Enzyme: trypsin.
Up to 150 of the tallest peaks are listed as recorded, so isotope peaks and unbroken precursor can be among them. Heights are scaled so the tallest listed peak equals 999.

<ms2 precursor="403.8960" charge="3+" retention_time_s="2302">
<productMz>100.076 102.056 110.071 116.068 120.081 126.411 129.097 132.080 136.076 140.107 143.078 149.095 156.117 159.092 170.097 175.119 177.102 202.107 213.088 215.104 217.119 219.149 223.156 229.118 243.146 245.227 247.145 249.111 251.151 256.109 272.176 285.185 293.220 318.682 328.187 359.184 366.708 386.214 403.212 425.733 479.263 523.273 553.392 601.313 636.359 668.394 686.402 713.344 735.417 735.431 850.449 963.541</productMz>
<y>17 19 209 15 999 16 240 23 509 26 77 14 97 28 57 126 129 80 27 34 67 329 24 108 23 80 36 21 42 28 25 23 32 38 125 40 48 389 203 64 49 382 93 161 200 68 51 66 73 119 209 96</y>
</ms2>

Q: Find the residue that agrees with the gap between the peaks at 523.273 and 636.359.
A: A residue mass of 113.084, that of leucine or isoleucine (L/I), matches the observed gap of 113.086.

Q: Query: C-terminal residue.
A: It is arginine (R).

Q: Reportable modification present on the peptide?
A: No.

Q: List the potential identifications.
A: FVIDVLHPNR
Match confidence: 99%
Other candidates: none

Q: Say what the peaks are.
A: 175.12 [y1], 386.21 [y3], 523.27 [y4], 636.36 [y5], 318.68 [y5++], 735.43 [y6], 850.45 [y7], 425.73 [y7++], 963.54 [y8], 247.15 [b2], 219.15 [a2], 215.10 [DV internal], 223.16 [LH-CO internal], 229.12 [ID internal], 251.15 [LH internal], 328.19 [VID internal], 110.07 [immonium H], 120.08 [immonium F]

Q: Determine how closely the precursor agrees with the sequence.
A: Calculation gives m/z 403.8961, hence an error of -0.3 ppm.